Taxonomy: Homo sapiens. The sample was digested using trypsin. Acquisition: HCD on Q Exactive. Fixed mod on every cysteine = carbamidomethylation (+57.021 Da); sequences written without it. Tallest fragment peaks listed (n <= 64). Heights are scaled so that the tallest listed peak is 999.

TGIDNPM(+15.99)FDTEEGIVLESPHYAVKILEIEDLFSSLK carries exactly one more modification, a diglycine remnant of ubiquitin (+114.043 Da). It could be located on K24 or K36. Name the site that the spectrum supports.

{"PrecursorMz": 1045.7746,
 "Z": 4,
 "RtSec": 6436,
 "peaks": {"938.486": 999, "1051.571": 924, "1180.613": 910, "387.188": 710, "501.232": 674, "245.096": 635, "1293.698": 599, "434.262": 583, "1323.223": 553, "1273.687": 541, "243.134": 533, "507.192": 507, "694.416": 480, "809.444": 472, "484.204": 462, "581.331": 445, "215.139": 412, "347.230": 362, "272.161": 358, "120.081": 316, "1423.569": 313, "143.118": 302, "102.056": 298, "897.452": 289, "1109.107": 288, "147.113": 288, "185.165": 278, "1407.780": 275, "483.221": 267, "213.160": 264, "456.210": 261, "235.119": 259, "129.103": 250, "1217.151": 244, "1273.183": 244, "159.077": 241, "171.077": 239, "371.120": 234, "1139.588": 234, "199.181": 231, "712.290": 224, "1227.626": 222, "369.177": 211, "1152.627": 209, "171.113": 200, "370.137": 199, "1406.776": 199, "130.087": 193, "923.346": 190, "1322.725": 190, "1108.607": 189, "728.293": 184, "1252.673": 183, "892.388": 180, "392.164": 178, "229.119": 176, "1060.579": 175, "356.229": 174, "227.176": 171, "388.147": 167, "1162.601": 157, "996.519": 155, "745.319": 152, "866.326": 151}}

The site is K24, that is, TGIDNPM(+15.99)FDTEEGIVLESPHYAVK(+114.04)ILEIEDLFSSLK. Compatible with y8 at 938.486, y10 at 1180.613 and y11 at 1293.698: K24. Not compatible: K36.

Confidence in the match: 99%
Fragment matches: 102.056 is imm(E), 120.081 is imm(F), 129.103 is y1-H2O, 130.087 is y1-NH3, 143.118 is int(GI-CO), 147.113 is y1, 159.077 is b2, 171.113 is int(GI), 185.165 is int(IV-CO), 199.181 is int(IL-CO), 213.160 is int(IV), 215.139 is int(LE-CO), 227.176 is int(IL), 229.119 is int(ID), 235.119 is int(PH), 243.134 is int(LE), 245.096 is int(PM(+15.99)), 272.161 is b3, 347.230 is y3, 356.229 is int(K(+114.04)I), 369.177 is b4-H2O, 387.188 is b4, 392.164 is int(PM(+15.99)F), 434.262 is y4, 483.221 is b5-H2O, 484.204 is b5-NH3, 501.232 is b5, 507.192 is int(PM(+15.99)FD), 581.331 is y5, 694.416 is y6, 728.293 is b7-NH3, 745.319 is b7, 809.444 is y7, 892.388 is b8, 938.486 is y8, 1051.571 is y9, 1108.607 is y18++, 1109.107 is y18++ M+1, 1162.601 is y10-H2O, 1180.613 is y10, 1273.183 is y21++, 1273.687 is y21++ M+1, 1293.698 is y11, 1322.725 is y22++, 1323.223 is y22++ M+1, 1406.776 is y12, 1407.780 is y24++, 1423.569 is b13